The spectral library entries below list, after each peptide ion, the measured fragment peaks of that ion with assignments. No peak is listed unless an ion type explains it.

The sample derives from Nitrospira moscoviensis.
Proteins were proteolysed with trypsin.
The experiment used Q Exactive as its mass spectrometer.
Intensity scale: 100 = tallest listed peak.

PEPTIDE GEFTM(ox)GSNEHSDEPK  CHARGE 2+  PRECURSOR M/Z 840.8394
```text
120.080=100 (imm F)
244.164=88 (y2)
1099.463=74 (y10)
147.112=38 (y1)
623.755=37 (y11²⁺)
129.101=35 (y1-H2O)
355.194=33 (y3-H2O)
1182.505=31 (y11-CH4SO)
575.271=27 (y5)
334.140=22 (b3)
187.070=21 (b2)
695.299=20 (y6-NH3)
249.123=19 (internal FT)
226.155=15 (y2-H2O)
```
Assignment confidence: 0.99